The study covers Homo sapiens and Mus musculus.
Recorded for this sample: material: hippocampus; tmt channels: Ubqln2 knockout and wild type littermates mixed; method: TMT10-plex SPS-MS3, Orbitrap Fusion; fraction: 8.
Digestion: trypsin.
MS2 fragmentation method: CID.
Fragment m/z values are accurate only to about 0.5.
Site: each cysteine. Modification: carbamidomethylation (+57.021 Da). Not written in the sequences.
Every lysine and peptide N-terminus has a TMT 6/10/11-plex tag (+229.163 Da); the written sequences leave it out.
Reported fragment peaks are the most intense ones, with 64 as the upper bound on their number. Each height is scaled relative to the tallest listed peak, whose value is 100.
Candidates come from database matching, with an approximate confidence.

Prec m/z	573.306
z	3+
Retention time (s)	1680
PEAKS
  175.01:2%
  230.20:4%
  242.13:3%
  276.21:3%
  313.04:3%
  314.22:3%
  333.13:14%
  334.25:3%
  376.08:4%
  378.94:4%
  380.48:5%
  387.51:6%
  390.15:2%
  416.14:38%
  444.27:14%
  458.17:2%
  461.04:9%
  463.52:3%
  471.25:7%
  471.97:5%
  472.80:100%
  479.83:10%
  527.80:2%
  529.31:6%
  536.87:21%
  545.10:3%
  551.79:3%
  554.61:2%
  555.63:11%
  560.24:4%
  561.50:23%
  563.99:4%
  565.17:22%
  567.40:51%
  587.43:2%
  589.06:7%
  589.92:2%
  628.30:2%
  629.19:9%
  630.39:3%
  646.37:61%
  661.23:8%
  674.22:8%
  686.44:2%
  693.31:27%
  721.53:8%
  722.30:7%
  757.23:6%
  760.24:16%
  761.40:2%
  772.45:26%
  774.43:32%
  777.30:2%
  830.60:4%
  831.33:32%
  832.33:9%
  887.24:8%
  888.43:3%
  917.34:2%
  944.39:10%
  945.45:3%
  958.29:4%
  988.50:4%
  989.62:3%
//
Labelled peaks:
  175.01 y1
  276.21 y2
  333.13 y3
  416.14 b7^2+
  444.27 y8^2+
  461.04 y4
  472.80 b8^2+
  479.83 y9^2+
  529.31 y10^2+
  536.87 b9^2+
  565.17 b10^2+
  567.40 precursor-H2O^3+
  589.06 y5
  589.92 y5 M+1
  629.19 b11^2+ or y6-NH3
  646.37 y6
  661.23 b5
  693.31 b12^2+
  760.24 b6
  761.40 b6 M+1
  772.45 b14^2+
  774.43 y7
  831.33 b7
  832.33 b7 M+1
  887.24 y8
  888.43 y8 M+1
  944.39 b8
  945.45 b8 M+1
  958.29 y9
Ranked matches:
  ASSEGVAIQGQQGTR	very high, 99%
Modifications: only the fixed ones | Molecular formula: C67[13C]4H121N22[15N]O26 | Theoretical neutral mass: 1716.8958 Da | Organism: Mus musculus | Precursor neutral mass: 1716.896 Da | Order not shown by the fragments: A1-G5